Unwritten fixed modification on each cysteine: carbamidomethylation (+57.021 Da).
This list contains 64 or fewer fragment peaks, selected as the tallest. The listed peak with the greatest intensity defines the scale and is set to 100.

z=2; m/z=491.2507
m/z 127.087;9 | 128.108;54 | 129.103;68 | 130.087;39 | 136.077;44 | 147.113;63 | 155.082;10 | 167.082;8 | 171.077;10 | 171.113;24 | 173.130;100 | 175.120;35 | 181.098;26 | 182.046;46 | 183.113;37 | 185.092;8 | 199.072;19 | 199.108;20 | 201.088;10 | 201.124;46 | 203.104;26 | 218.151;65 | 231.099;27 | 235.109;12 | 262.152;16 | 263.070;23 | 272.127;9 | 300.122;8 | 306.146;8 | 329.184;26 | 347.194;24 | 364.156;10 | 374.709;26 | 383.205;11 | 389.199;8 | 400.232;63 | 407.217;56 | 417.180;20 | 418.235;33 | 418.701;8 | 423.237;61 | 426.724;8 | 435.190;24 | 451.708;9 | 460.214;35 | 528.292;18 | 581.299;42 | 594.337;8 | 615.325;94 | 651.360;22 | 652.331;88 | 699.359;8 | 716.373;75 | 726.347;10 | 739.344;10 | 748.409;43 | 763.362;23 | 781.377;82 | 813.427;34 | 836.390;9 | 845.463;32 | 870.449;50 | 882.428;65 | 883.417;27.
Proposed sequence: VTEAYAEAK, 0.99
PTMs: none
Precursor error: +5.5 ppm
Matched intensity: 44%
Backbone bonds with an ion: 8 of 8
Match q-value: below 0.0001
Protein's organism: Arabidopsis thaliana
Stretches of unproven order: none
Assigned peaks: 129.103 (y_1-H2O), 130.087 (y_1-NH3), 136.077 (imm. Y), 147.113 (y_1), 173.130 (a_2), 183.113 (b_2-H2O), 201.124 (b_2), 218.151 (y_2), 272.127 (internal AEA), 306.146 (internal AYA), 329.184 (y_3-H2O), 347.194 (y_3), 418.235 (y_4), 435.190 (internal EAYA), 581.299 (y_5), 652.331 (y_6), 763.362 (y_7-H2O), 781.377 (y_7), 882.428 (y_8)

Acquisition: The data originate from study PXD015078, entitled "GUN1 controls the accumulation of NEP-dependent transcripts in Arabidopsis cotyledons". Taxonomy: Arabidopsis thaliana. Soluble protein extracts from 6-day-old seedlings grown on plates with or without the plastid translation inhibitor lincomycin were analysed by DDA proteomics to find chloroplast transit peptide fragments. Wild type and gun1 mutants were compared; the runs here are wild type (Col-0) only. Protease for the digest: trypsin. Note that the instrument was Q Exactive.